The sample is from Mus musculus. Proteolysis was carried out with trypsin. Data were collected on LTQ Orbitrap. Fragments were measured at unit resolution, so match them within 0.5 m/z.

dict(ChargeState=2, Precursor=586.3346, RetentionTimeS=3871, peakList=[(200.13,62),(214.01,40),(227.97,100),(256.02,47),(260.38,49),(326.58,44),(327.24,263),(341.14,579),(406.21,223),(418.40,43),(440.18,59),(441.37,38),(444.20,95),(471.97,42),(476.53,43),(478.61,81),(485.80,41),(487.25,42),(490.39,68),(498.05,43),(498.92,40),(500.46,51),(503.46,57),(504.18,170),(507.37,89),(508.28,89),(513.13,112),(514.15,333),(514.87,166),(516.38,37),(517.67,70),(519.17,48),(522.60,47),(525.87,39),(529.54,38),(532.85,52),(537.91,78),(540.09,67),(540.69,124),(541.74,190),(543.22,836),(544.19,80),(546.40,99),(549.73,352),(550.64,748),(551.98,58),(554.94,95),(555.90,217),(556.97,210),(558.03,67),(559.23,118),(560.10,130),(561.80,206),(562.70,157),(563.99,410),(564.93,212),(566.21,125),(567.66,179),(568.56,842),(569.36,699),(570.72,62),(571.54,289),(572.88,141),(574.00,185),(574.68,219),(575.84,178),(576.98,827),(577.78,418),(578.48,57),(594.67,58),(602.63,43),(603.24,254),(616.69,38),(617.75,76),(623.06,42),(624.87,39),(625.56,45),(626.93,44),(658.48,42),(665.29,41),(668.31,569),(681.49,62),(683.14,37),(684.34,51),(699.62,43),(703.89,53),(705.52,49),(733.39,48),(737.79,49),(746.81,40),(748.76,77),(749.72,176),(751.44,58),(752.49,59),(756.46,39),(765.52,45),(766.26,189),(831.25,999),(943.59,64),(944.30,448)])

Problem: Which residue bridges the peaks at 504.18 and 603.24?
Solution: Subtraction gives 99.06, which matches the residue mass of valine (V) (99.07).

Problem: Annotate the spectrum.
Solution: y3 +PQR[Label:13C(6)] 406.21 | y5 +VY 668.31 | y6 +Y 831.25 | y7 +L 944.30 | b2 +NL 227.97 | b3 +L 341.14 | b4 +Y 504.18 | b5 +V 603.24 | b6 +Y 766.26 | b4-NH3 487.25 | a2 200.13 | precursor-H2O++ 576.98

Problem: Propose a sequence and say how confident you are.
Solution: NLLYVYPQR[Label:13C(6)] [secure]

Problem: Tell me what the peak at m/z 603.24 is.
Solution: The m/z 603.24 peak is b5, meaning the first 5 residues (NLLYV), charge 1+.

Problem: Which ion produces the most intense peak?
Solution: m/z: 831.25 | Ion: y6 | Description: the last 6 residues (YVYPQR), charge 1+